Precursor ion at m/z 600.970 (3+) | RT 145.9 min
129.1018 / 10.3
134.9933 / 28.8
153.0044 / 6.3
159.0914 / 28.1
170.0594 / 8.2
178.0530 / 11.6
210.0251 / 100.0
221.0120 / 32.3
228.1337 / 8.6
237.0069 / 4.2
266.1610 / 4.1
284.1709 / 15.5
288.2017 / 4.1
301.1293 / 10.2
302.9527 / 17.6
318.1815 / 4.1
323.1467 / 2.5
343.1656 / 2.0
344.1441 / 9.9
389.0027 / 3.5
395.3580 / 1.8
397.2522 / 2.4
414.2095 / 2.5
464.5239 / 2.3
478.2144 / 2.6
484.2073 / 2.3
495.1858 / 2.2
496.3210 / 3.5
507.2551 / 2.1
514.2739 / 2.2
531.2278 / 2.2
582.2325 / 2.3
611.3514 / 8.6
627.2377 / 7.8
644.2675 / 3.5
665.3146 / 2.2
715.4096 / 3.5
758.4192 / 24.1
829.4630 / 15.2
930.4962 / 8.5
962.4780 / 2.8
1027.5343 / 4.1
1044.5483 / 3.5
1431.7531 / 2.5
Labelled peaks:
| m/z | ion |
|---|---|
| 284.1709 | y2 +HK |
| 397.2522 | y3 +L |
| 496.3210 | y4 +V |
| 611.3514 | y5 +D |
| 758.4192 | y6 +F |
| 829.4630 | y7 +A |
| 930.4962 | y8 +T |
| 1044.5483 | y9 +N |
| 301.1293 | b2 +WN |
| 414.2095 | b3 +I |
| 644.2675 | b5 +DD |
| 129.1018 | y1-18 |
| 266.1610 | y2-18 |
| 1027.5343 | y9-17 |
| 627.2377 | b5-17 |
| 344.1441 | internal IDD |
| 159.0914 | immonium W |
Best hit: WNIDDINTAFDVLHK
Posterior probability: 0.99
Modifications: none; Chemical formula: C82H121N21O25; Calculated monoisotopic mass: 1799.8842 Da; Intensity explained: 38%; Bond coverage: 11 of 14; From protein: Alcohol dehydrogenase class-3 (adh-5, Q17335); Species: Caenorhabditis elegans; Residues whose order the peaks leave open: W1-N2, H14-K15

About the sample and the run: Source species: Caenorhabditis elegans. Digestion protease: trypsin. Acquisition was done on Q Exactive.